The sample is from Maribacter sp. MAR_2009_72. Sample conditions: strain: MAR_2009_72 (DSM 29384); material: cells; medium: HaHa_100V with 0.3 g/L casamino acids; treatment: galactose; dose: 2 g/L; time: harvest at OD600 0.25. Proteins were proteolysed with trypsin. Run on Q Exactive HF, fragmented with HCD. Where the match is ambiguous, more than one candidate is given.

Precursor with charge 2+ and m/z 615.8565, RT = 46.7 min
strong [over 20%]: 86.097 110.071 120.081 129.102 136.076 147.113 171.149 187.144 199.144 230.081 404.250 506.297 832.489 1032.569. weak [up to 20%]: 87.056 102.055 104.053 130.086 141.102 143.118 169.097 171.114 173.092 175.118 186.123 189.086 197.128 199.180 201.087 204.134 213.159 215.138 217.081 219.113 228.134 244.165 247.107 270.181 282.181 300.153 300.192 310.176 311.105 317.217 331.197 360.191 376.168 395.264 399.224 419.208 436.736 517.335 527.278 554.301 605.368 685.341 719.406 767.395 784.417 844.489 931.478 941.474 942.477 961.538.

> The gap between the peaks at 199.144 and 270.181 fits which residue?
gap=71.037; residue=alanine (A); residue mass=71.037

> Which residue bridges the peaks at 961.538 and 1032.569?
Here the gap is 71.031, a match for alanine (A) with its residue mass of 71.037.

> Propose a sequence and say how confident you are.
VVAQ(deam)LNVPVYK (0.99)

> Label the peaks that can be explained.
86.10 [imm L/I]; 87.06 [imm N]; 129.10 [y1-H2O]; 130.09 [y1-NH3]; 136.08 [imm Y]; 143.12 [int. VA-CO]; 147.11 [y1]; 171.11 [int. VA]; 171.15 [a2]; 173.09 [int. AQ(deam)-CO]; 197.13 [int. VP]; 199.14 [b2]; 201.09 [int. AQ(deam)]; 228.13 [int. LN]; 270.18 [b3]; 300.15 [int. VAQ(deam)]; 310.18 [y2]; 360.19 [int. PVY]; 399.22 [b4]; 506.30 [y4]; 605.37 [y5]; 719.41 [y6]; 832.49 [y7]; 961.54 [y8]; 1032.57 [y9]

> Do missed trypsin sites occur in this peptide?
No site was missed.

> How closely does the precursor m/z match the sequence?
The mass error is -2.9 ppm, as the calculated m/z is 615.8583.